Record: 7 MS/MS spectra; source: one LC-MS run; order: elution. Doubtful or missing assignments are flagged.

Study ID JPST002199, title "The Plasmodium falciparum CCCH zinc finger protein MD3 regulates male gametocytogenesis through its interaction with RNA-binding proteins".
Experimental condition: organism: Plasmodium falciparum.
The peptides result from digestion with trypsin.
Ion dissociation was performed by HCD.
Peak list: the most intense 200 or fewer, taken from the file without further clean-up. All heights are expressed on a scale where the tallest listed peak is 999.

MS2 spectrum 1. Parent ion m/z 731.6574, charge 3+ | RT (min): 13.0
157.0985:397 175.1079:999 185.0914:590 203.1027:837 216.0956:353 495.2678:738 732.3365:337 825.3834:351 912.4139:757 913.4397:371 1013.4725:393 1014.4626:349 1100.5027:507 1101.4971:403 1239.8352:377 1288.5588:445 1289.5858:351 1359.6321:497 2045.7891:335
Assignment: TTTTNDAEASTSTSSENPNHK
Posterior probability: 90%
Other possibilities: -
Peaks accounted for:
175.1079 a(2)
185.0914 b(2)-H2O
203.1027 b(2)
495.2678 y(4)
825.3834 y(7)
912.4139 y(8)
1013.4725 y(9)
1100.5027 y(10)
1101.4971 y(10) isotope
1288.5588 y(12)
1359.6321 y(13)

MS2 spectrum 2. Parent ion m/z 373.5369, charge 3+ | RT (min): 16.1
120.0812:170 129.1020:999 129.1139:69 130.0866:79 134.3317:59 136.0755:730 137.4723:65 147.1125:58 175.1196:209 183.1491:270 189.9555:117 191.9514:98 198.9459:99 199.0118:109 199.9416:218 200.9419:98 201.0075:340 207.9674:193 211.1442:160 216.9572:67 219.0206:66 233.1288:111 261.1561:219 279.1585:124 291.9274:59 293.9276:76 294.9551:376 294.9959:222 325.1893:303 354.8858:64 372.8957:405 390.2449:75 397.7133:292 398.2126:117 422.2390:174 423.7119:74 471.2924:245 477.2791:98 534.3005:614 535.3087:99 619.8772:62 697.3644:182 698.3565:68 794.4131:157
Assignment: PLNPYGSSKR
Posterior probability: 99%
Other possibilities: -
Peaks accounted for:
129.1139 Imm-R
136.0755 Imm-Y
175.1196 y(1)
183.1491 a(2)
211.1442 b(2)
325.1893 b(3)
390.2449 y(3)
397.7133 y(7)++
398.2126 y(7)++ isotope
422.2390 b(4)
477.2791 y(4)
534.3005 y(5)
535.3087 y(5) isotope
697.3644 y(6)
794.4131 y(7)

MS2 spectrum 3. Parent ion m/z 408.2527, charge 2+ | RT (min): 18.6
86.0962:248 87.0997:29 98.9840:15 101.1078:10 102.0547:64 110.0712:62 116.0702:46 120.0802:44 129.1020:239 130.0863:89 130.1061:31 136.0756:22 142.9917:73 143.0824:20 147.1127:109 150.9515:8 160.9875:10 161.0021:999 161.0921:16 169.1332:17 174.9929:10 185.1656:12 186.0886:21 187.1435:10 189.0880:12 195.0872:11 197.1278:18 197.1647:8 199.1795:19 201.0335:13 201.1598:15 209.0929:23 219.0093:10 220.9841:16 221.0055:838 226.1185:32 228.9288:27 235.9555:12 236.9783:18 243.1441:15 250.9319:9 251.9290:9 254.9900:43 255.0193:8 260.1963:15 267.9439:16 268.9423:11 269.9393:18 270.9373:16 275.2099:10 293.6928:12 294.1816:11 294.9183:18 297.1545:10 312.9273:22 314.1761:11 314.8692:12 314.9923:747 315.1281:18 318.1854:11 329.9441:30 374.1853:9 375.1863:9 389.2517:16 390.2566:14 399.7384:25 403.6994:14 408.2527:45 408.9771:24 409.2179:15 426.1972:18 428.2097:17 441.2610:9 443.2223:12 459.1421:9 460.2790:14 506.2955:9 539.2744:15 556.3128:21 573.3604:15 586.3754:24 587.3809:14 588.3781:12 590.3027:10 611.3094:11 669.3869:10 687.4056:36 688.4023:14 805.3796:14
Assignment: KNAELIK
Posterior probability: 75%
Other possibilities: -
Peaks accounted for:
86.0962 Imm-L/I
87.0997 Imm-L/I isotope
101.1078 a(1)
102.0547 Imm-E
129.1020 y(1)-H2O
130.0863 y(1)-NH3
130.1061 y(1)-H2O isotope
147.1127 y(1)
226.1185 b(2)-NH3
243.1441 b(2)
260.1963 y(2)
297.1545 b(3)-NH3
314.1761 b(3)
399.7384 parent-NH3++
408.2527 parent++
426.1972 b(4)-NH3
443.2223 b(4)
539.2744 b(5)-NH3
556.3128 b(5)
573.3604 y(5)
669.3869 b(6)
687.4056 y(6)

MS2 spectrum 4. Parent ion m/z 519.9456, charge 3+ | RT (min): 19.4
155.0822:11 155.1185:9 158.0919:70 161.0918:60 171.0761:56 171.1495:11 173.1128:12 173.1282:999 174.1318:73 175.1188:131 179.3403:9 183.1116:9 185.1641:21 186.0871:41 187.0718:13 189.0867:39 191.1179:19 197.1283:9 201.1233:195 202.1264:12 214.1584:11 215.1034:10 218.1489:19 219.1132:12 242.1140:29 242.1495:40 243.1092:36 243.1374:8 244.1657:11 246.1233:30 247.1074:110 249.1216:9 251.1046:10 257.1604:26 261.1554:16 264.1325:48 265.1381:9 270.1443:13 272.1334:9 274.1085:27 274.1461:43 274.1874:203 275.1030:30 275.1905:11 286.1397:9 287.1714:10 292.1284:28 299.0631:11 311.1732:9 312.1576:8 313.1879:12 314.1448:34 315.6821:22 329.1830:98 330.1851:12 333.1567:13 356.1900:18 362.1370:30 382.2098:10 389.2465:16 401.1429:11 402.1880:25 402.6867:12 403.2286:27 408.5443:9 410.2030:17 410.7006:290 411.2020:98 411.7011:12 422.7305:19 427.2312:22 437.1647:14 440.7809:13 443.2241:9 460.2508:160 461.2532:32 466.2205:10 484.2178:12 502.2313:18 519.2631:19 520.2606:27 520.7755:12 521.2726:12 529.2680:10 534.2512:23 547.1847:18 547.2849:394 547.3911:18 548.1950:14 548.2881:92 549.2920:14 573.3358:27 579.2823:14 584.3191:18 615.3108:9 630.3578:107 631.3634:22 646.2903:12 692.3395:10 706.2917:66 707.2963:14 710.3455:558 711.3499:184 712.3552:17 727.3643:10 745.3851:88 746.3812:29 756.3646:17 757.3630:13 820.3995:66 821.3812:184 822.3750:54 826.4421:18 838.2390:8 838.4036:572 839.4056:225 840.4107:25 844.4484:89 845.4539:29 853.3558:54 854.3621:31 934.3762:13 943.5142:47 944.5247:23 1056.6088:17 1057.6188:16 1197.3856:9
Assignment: STANQLVVDGPSKGGK
Posterior probability: 90%
Other possibilities: -
Peaks accounted for:
161.0918 a(2)
171.0761 b(2)-H2O
189.0867 b(2)
242.1140 b(3)-H2O
261.1554 y(3)
287.1714 y(6)++
315.6821 y(7)++
389.2465 y(4)
422.7305 y(9)++
484.2178 b(5)-H2O
502.2313 b(5)
573.3358 y(6)
584.3191 y(12)-NH3++
615.3108 b(6)
630.3578 y(7)
631.3634 y(7) isotope
745.3851 y(8)
826.4421 y(9)-H2O
844.4484 y(9)
845.4539 y(9) isotope
943.5142 y(10)
944.5247 y(10) isotope
1056.6088 y(11)
1057.6188 y(11) isotope

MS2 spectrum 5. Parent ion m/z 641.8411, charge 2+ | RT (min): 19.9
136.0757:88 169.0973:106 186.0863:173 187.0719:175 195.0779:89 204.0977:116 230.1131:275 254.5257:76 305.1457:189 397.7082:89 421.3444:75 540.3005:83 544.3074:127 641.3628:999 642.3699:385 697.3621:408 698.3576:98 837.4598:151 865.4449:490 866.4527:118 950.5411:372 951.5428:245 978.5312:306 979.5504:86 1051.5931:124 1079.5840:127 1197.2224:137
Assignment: SPRPTSAPAITQG
Posterior probability: 90%
Other possibilities: -
Peaks accounted for:
169.0973 AP internal
186.0863 y(2)-H2O
187.0719 y(2)-NH3
204.0977 y(2)
230.1131 TQ internal
305.1457 y(3)
397.7082 b(8)++
540.3005 b(11)++
697.3621 b(7)
837.4598 a(9)
865.4449 b(9)
866.4527 b(9) isotope
950.5411 a(10)
951.5428 a(10) isotope
978.5312 b(10)
1051.5931 a(11)
1079.5840 b(11)

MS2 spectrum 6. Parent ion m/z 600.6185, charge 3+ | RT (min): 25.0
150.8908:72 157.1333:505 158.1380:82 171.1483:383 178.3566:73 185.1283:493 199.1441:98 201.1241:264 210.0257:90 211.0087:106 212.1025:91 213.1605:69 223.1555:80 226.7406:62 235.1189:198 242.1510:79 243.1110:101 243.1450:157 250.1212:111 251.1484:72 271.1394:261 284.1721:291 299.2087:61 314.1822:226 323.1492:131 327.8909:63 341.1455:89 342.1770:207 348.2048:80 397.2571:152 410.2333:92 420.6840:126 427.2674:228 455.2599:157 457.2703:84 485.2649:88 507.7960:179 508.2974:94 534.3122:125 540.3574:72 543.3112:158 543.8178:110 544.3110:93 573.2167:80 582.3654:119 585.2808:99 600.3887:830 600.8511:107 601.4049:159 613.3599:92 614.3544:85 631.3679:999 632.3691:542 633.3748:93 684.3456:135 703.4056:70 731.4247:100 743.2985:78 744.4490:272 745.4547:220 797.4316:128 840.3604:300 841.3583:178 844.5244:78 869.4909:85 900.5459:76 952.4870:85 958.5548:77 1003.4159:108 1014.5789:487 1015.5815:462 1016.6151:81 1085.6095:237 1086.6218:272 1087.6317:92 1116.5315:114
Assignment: VVANHYIYPNESYCK
Posterior probability: 85%
Other possibilities: -
Peaks accounted for:
171.1483 a(2)
199.1441 b(2)
250.1212 y(2)
420.6840 y(7)++
684.3456 b(6)
743.2985 y(6)
797.4316 b(7)
840.3604 y(7)
841.3583 y(7) isotope
1003.4159 y(8)

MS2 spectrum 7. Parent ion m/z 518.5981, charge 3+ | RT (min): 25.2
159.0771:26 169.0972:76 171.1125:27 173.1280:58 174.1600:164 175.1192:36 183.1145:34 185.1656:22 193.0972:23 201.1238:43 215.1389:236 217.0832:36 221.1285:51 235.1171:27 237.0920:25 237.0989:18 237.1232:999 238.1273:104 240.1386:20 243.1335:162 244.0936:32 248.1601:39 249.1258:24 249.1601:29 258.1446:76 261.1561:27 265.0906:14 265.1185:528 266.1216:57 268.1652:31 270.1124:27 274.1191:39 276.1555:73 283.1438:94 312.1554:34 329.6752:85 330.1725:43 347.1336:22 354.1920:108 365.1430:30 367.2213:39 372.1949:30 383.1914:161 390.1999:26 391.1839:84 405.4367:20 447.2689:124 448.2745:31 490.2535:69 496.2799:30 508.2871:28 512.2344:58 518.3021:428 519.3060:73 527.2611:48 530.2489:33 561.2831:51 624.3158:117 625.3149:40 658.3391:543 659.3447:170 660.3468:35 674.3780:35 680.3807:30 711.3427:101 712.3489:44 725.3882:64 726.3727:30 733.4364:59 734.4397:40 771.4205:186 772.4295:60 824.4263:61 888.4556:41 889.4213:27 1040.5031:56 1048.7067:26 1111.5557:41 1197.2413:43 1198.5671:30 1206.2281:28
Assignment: IELSASEISPHENK
Posterior probability: 99%
Other possibilities: -
Peaks accounted for:
215.1389 a(2)
243.1335 b(2)
261.1561 y(2)
372.1949 y(3)-H2O
390.1999 y(3)
496.2799 b(5)-H2O
512.2344 y(9)-NH3++
527.2611 y(4)
624.3158 y(5)
625.3149 y(5) isotope
711.3427 y(6)
712.3489 y(6) isotope
824.4263 y(7)
1040.5031 y(9)
1111.5557 y(10)
1198.5671 y(11)